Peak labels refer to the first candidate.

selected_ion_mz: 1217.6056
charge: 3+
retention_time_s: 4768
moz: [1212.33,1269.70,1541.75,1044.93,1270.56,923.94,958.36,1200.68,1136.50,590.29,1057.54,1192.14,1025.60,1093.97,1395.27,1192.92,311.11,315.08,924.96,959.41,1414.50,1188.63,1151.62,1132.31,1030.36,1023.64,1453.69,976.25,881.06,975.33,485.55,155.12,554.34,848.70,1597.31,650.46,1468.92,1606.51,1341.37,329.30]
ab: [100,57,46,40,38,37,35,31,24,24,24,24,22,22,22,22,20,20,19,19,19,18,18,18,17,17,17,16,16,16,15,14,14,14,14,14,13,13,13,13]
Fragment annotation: [(590.29, "y5"), (958.36, "y9"), (1057.54, "y10 +V"), (1269.70, "y12 +PD"), (923.94, "y17^2+"), (1044.93, "y19^2+ +KL"), (1136.50, "y21^2+ +AL"), (1200.68, "y22^2+ +Q"), (329.30, "b3 +EAQ"), (975.33, "b8"), (311.11, "b3-18"), (554.34, "b5-17"), (959.41, "y9 iso1"), (1270.56, "y12 iso1")]
Peptide call: EAQLEEQFYLQALKLPNQTHPDVPVGDESQAR [0.90]
Formula: C160H248N44O54; Calculated mass: 3649.8013 Da; Mass error: -1.7 ppm; Protein: Serine--tRNA ligase, mitochondrial (SARS2, Q9NP81); Position in protein: 156-187; Organism: Homo sapiens; Precursor neutral mass: 3649.795 Da; Order not shown by the fragments: E1-Q3, L4-F8, Y9-L10, A12-L13, K14-L15, P16-H20, P21-D22, P24-D27, E28-R32

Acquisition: In terms of species, the sample is from Homo sapiens. Sample conditions: strain: HEK; material: cell lysate; extract: GFP-Trap immunoprecipitation, on-bead trypsin/LysC digest; time: 2 days after transfection. The protease here was trypsin. The spectra come from Orbitrap Fusion, and fragmentation was by HCD. Fragment masses are of low resolution, good to about 0.5 m/z.